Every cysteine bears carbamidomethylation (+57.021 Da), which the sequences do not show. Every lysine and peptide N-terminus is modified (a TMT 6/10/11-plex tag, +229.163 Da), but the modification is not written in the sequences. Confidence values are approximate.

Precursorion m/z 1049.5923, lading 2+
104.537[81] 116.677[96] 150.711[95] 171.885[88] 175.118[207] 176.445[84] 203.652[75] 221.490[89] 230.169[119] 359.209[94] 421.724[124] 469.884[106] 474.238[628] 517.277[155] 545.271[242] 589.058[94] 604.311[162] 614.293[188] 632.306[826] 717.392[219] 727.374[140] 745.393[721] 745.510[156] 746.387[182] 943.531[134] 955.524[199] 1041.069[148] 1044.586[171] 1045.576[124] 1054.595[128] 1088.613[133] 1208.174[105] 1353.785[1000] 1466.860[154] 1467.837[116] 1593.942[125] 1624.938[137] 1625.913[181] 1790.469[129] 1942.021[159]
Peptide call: EDASLPIVTPSLLQMVR (99%)
Chemical formula: C90[13C]4H161N22[15N]O28S | Mass error: -0.3 ppm | Intensity explained: 71% | Bonds covered: 9 of 16 | Protein: NHS like 3 (KIAA1522, A0A8V0Z2N9) | Location: 955-971 | Observed mass: 2097.170 Da
Peak annotations:
104.537[81][unassigned] 116.677[96][unassigned] 150.711[95][unassigned] 171.885[88][unassigned] 175.118[207][y(1)] 176.445[84][unassigned] 203.652[75][unassigned] 221.490[89][unassigned] 230.169[119][intact tag] 359.209[94][b(1)] 421.724[124][unassigned] 469.884[106][unassigned] 474.238[628][b(2)] 517.277[155][a(3)] 545.271[242][b(3)] 589.058[94][unassigned] 604.311[162][a(4)] 614.293[188][b(4)-H2O] 632.306[826][b(4)] 717.392[219][a(5)] 727.374[140][b(5)-H2O] 745.393[721][b(5)] 745.510[156][unassigned] 746.387[182][unassigned] 943.531[134][y(8)] 955.524[199][b(7)] 1041.069[148][prec-NH3^2+] 1044.586[171][y(9)] 1045.576[124][unassigned] 1054.595[128][b(8)] 1088.613[133][unassigned] 1208.174[105][unassigned] 1353.785[1000][y(12)] 1466.860[154][y(13)] 1467.837[116][unassigned] 1593.942[125][unassigned] 1624.938[137][y(15)] 1625.913[181][unassigned] 1790.469[129][unassigned] 1942.021[159][unassigned]

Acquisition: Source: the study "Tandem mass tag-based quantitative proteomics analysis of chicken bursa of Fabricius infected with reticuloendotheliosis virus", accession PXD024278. The sample derives from Gallus gallus. Recorded for this sample: strain: specific-pathogen-free chicken; material: bursa of Fabricius; fraction: 8. Digestion was done with trypsin. Fragment spectra were generated by HCD and measured on Q Exactive Plus.